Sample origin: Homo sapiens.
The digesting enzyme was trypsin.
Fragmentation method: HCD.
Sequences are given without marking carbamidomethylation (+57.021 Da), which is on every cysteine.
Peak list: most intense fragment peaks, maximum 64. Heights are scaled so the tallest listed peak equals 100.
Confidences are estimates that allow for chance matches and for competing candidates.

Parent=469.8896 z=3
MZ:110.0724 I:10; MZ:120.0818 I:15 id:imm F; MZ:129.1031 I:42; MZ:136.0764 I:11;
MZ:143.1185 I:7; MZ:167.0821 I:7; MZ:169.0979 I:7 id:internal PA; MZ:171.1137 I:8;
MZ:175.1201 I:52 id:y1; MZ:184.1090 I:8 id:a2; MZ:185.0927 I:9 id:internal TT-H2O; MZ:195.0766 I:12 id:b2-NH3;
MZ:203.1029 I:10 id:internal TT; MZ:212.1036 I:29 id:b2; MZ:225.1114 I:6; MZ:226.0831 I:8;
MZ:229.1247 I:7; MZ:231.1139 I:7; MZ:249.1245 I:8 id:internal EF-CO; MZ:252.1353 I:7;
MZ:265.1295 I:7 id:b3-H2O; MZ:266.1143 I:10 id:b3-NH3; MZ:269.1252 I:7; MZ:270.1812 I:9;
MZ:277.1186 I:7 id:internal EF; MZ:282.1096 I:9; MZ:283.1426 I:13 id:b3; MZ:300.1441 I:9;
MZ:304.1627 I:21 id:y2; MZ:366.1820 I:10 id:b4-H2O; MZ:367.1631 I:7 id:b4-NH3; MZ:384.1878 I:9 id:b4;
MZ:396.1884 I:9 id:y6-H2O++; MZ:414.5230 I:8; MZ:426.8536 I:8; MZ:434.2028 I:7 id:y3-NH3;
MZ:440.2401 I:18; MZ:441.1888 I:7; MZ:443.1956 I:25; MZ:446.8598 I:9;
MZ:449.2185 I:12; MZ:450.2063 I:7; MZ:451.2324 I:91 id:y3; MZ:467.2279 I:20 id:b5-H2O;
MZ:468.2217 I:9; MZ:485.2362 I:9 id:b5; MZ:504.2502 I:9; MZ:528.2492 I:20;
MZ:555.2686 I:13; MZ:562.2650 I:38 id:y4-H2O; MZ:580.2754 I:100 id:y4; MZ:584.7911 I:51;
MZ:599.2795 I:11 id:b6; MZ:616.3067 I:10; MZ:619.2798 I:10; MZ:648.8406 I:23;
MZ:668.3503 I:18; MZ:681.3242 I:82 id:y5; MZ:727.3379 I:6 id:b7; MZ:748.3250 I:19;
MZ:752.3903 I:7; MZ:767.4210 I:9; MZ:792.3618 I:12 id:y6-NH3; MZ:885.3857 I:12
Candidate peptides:
1. NPATTNQTEFER (prob. 99%)
Modified residues: none | Formula: C58H90N18O23 | Mass error: +3.1 ppm | Explained intensity: 57% | From protein: Cyclin-dependent kinase 9 (CDK9, P50750) | Precursor neutral mass: 1406.647 Da | Order not fixed by the main ion series: N1-P2